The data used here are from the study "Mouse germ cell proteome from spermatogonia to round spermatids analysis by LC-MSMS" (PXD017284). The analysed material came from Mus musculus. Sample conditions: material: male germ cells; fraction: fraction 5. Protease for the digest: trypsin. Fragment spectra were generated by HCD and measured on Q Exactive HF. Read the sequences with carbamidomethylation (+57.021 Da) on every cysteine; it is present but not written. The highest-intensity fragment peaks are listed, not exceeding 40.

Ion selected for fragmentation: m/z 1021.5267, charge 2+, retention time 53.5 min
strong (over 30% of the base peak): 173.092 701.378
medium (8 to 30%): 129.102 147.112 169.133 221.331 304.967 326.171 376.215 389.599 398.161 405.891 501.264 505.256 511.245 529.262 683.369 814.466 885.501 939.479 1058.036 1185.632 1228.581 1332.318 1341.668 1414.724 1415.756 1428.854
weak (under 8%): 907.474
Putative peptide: TAADGLVTQYHALPVETQK (prob. 99%)
PTMs: none
Calculated mass: 2041.0480 Da
Source protein: Palmitoyl-protein thioesterase ABHD10, mitochondrial (Abhd10, Q6PE15)
Location: 168-186
Neutral mass: 2041.039 Da
What each peak is:
m/z 129.102: y1-H2O
m/z 147.112: y1
m/z 173.092: b2
m/z 326.171: PVE internal
m/z 376.215: y3
m/z 398.161: b5-H2O
m/z 501.264: a6
m/z 505.256: y4
m/z 511.245: b6-H2O
m/z 529.262: b6
m/z 683.369: y6-H2O
m/z 701.378: y6
m/z 814.466: y7
m/z 885.501: y8
m/z 939.479: b18-H2O++
m/z 1185.632: y10
m/z 1228.581: b12
m/z 1341.668: b13
m/z 1414.724: y12